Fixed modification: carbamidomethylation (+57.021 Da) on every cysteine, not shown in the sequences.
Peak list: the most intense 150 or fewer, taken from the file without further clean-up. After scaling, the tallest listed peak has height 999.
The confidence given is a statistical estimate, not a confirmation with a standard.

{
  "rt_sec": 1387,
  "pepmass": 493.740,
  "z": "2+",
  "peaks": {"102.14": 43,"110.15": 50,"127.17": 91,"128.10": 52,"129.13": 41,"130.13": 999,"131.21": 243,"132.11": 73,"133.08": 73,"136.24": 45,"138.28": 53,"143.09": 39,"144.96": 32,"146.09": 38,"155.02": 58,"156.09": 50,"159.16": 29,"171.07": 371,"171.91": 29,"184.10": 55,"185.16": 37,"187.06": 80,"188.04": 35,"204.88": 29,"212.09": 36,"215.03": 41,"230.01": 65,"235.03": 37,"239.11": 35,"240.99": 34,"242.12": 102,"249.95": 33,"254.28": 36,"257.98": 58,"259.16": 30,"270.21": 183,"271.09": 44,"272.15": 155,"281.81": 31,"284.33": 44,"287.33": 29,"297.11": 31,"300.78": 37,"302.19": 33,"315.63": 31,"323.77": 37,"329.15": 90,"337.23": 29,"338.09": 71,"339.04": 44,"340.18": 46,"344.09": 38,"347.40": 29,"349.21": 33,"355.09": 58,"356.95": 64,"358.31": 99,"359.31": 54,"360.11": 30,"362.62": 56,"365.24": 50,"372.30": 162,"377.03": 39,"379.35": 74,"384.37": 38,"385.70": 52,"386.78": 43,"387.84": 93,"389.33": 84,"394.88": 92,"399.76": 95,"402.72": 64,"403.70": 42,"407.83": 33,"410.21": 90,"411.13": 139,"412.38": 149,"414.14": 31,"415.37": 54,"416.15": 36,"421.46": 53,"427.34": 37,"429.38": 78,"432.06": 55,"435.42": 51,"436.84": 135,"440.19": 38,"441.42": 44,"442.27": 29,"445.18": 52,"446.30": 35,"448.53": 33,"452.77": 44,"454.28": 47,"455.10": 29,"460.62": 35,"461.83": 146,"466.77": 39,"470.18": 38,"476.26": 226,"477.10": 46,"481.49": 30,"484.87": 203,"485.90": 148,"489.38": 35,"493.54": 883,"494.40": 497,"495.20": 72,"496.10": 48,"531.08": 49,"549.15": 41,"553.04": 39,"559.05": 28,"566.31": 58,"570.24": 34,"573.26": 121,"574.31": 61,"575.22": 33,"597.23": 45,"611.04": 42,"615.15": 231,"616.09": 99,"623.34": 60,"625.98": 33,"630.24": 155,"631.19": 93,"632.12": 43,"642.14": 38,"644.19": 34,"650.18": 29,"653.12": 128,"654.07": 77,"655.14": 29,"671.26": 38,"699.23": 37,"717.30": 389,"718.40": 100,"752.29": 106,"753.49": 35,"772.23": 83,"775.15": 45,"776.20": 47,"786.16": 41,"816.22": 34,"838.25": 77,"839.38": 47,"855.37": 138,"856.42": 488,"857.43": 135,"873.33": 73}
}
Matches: unknown

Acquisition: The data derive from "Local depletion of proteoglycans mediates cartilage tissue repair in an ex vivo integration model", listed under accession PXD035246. Sample: Sus scrofa domesticus. Conditions of this sample: material: articular cartilage explant; medium: SILAC DMEM with 10% dialyzed FBS, heavy arginine and lysine. For digestion, trypsin was used. The peptide ions were fragmented by HCD; the mass spectrometer was Orbitrap Fusion Lumos. Low-resolution MS/MS; allow 0.5 m/z on fragment masses.